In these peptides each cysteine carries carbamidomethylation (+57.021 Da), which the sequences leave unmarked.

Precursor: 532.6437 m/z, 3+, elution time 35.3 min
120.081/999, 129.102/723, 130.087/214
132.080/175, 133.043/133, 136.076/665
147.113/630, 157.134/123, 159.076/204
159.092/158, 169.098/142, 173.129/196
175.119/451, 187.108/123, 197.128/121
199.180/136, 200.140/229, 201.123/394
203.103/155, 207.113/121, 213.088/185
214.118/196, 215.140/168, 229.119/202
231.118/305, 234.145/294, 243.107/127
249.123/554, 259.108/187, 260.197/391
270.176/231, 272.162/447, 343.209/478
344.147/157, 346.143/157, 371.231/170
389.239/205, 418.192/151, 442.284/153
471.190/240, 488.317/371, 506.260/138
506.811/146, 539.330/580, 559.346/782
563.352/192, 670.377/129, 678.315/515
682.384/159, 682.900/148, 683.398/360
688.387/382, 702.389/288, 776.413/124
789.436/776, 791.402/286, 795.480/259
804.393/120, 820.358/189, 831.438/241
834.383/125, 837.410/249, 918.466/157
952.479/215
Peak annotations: y1 at 147.113, y2 at 234.145, y9++ at 506.811, y10++ at 563.352, b2 at 214.118, y1-H2O at 129.102, y1-NH3 at 130.087, y12-H2O++ at 682.900, y12-NH3++ at 683.398
Plausible peptides:
#1 VNQEIEIRPGIISK - fairly confident
Formula: C70H122N20O22
Calculated monoisotopic mass: 1594.9043 Da
Precursor error: +3.1 ppm
Share of listed intensity explained: 16%
Bond coverage: 5 of 13
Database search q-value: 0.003
Order not fixed by the main ion series: V1-N2, Q3-E4, E6-I12

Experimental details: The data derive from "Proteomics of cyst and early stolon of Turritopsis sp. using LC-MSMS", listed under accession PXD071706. Conditions of this sample: organism: Turritopsis sp; material: cyst; treatment: mechanical injury. Digestion of the proteins employed trypsin. Data were collected with HCD fragmentation on LTQ Orbitrap.